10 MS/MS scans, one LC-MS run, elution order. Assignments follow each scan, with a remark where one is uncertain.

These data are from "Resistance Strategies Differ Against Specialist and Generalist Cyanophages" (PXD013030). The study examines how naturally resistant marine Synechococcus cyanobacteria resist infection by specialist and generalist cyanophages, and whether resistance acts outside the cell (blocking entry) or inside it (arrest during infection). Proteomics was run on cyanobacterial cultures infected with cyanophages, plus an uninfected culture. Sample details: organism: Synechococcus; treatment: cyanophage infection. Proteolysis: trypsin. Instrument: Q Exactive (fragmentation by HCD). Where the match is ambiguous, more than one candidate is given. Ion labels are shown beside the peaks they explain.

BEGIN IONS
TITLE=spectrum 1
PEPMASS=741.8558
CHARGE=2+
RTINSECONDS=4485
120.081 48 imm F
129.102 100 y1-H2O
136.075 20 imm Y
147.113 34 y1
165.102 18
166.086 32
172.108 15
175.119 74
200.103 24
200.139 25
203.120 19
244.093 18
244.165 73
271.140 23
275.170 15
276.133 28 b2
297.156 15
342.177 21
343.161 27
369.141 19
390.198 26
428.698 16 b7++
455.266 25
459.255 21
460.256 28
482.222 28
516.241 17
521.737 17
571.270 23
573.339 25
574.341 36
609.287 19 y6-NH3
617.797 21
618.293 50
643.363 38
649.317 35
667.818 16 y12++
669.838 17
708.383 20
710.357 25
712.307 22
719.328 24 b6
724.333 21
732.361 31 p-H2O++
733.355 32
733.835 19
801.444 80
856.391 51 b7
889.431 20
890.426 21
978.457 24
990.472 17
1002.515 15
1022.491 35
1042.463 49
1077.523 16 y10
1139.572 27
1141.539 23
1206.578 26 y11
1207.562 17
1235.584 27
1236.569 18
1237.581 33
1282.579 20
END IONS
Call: FQESLNHAYSASK selected as M+1 - secure
Molecular formula: C65H96N18O22 | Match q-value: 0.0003 | Precursor neutral mass: 1481.697 Da (M+1 peak)

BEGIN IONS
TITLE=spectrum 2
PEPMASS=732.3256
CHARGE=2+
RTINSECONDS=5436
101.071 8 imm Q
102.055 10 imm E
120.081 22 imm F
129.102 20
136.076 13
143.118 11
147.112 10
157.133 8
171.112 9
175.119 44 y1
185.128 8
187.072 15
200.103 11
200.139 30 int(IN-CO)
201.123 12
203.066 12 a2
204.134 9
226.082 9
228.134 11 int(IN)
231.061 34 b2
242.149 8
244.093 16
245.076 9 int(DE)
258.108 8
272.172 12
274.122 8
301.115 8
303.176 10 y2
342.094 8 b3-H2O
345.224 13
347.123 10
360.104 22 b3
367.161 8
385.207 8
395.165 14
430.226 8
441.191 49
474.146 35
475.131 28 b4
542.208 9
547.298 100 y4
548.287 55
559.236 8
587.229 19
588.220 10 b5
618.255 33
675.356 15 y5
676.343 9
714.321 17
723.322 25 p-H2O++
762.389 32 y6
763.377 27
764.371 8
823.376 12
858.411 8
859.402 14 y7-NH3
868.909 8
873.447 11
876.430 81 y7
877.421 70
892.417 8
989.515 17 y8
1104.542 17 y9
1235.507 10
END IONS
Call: DDEN[+0.9840]INSQPFQR - secure
Molecular formula: C60H90N18O25 | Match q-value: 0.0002 | Precursor neutral mass: 1462.637 Da

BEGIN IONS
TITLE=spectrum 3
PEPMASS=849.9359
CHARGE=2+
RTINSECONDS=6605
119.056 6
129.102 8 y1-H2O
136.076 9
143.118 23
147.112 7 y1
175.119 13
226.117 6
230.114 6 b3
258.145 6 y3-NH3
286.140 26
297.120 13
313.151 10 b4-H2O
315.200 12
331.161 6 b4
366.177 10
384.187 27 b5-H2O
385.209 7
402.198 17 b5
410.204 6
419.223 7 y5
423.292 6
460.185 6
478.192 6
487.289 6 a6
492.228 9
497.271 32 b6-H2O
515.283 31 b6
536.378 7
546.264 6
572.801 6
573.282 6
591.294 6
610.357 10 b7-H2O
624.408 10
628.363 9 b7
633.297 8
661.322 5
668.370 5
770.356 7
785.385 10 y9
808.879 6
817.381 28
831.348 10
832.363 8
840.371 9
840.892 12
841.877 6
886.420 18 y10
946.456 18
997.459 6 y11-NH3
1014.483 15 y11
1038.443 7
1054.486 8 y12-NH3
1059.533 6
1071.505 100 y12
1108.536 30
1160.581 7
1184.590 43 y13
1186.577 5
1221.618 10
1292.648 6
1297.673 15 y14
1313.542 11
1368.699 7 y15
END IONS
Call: SAATALIGQTN[-17.0265]TPASGGAK - favoured
Precursor neutral mass: 1697.857 Da

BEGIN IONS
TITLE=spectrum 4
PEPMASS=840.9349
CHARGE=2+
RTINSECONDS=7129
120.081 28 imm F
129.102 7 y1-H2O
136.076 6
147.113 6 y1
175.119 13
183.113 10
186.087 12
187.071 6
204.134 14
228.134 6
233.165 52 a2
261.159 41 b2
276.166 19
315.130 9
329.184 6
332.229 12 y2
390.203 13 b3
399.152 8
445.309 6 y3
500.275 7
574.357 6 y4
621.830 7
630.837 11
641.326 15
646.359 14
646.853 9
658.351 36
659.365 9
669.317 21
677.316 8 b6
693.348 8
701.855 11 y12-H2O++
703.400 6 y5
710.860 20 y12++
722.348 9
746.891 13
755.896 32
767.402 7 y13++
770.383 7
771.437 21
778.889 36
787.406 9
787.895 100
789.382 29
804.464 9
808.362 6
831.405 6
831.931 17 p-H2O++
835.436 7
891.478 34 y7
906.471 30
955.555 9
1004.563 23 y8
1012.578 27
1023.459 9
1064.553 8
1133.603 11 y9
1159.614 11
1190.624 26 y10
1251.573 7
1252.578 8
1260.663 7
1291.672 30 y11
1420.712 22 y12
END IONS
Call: FLETGELSTEELK[+57.0215]K - favoured
Precursor neutral mass: 1679.855 Da

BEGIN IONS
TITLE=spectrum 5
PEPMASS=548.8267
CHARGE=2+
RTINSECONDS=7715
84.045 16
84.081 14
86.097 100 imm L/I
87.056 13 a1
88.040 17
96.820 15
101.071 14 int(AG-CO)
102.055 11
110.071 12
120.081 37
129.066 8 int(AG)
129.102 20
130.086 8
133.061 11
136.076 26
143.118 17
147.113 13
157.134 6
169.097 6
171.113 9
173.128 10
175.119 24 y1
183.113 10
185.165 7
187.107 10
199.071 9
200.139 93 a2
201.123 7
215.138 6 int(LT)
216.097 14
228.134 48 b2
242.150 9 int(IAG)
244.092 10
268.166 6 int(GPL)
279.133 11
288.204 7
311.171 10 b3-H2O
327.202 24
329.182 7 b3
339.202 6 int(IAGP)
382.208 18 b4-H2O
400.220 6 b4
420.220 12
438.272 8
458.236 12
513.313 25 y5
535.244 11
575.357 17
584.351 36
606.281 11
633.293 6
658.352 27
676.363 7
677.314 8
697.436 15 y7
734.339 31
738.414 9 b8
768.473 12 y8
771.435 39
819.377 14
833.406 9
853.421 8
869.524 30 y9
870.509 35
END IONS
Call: [+57.0215]-GLTAIAGPLAR - favoured
Precursor neutral mass: 1095.639 Da

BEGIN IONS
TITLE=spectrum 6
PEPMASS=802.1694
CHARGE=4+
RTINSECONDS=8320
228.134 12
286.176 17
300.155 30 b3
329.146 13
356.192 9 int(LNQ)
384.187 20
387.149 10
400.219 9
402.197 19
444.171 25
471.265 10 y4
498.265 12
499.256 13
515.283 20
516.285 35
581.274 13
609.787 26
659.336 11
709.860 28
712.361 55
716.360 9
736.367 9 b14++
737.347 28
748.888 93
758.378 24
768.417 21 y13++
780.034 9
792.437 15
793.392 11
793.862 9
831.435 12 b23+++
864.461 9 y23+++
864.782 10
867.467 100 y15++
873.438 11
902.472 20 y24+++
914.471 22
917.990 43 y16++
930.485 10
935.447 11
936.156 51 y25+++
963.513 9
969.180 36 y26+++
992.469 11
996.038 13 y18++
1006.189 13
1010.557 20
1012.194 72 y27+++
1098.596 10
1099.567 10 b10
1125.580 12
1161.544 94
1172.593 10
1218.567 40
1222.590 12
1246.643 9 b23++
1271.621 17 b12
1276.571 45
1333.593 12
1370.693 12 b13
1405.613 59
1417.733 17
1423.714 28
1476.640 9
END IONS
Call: AVEVTNVTREDGVTPTPVREDILNQAPQR selected as M+1 - probable
Molecular formula: C135H226N42O48 | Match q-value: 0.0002 | Precursor neutral mass: 3204.648 Da (M+1 peak)

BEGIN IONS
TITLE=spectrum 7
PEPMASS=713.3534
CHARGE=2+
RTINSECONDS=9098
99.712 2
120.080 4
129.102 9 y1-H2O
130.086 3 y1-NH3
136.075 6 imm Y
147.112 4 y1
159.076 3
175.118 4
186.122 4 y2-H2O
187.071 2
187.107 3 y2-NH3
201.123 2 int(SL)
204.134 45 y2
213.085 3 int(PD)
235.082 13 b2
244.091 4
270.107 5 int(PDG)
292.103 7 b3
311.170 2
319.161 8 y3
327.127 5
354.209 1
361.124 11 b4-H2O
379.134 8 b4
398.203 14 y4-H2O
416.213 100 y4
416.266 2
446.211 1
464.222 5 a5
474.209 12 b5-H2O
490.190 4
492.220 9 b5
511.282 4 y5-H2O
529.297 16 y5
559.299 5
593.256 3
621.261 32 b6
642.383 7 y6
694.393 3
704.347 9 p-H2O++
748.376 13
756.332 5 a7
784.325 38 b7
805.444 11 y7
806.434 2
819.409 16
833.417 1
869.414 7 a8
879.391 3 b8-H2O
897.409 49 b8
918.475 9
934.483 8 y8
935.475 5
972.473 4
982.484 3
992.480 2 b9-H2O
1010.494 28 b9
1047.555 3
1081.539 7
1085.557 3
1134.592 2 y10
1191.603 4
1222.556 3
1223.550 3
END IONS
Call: HN[-17.0265]GSLEYLLPDGK - favoured
Precursor neutral mass: 1424.692 Da

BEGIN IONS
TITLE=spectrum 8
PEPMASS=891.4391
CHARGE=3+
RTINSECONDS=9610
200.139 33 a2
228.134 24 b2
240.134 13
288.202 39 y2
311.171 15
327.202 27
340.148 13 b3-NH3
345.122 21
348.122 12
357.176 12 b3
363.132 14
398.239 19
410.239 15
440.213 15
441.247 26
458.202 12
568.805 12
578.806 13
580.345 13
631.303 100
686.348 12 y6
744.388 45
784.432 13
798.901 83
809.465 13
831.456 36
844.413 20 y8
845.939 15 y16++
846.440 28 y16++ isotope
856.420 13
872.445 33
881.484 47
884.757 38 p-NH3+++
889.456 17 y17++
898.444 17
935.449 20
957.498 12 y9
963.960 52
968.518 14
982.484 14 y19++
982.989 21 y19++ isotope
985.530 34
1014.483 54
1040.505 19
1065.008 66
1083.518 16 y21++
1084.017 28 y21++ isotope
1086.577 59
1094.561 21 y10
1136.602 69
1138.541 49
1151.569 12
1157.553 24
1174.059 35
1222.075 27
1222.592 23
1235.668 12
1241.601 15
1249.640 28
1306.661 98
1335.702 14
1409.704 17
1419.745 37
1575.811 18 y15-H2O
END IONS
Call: QVEFSDGESPEVTGLHLGTPEGDIR selected as M+3 - probable
Molecular formula: C114H177N31O43 | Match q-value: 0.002 | Precursor neutral mass: 2671.295 Da (M+3 peak)

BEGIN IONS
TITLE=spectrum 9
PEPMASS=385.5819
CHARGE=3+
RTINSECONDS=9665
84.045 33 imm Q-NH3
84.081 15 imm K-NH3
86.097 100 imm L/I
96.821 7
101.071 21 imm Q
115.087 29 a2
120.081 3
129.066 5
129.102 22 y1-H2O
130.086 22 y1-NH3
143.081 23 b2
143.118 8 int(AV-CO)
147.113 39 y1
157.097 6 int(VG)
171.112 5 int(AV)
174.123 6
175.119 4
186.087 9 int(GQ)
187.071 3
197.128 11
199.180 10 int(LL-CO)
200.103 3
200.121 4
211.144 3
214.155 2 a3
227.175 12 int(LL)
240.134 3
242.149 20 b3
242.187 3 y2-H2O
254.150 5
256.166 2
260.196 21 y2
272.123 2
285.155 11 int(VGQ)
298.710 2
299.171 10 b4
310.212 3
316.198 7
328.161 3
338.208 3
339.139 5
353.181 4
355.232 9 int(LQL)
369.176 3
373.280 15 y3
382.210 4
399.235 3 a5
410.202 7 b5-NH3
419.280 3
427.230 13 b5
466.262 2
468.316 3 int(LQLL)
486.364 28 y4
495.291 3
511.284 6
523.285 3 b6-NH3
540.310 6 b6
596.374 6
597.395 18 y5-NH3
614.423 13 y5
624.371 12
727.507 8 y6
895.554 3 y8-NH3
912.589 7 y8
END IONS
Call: AAVGQLQLLIK selected as M+1 - secure
Molecular formula: C53H96N14O14 | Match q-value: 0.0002 | Precursor neutral mass: 1153.724 Da (M+1 peak)

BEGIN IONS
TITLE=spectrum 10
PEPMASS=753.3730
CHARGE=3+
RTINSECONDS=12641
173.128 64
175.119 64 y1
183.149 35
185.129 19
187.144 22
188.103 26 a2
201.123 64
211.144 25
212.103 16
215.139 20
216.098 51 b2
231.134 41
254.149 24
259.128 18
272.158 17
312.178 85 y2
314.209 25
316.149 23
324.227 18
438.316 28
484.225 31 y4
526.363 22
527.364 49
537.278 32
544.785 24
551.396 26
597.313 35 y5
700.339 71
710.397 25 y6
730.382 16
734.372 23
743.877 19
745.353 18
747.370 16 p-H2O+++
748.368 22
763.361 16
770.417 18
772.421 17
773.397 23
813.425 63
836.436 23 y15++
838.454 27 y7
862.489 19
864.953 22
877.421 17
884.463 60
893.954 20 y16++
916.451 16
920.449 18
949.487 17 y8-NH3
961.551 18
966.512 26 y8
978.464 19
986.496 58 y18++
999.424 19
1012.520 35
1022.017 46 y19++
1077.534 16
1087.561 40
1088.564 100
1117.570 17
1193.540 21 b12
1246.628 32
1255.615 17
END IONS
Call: NTAGQDVALTAEVQQLLGDHR with a sodium ion in place of a proton (+21.982 Da) (unlocalised) - probable
Precursor neutral mass: 2257.097 Da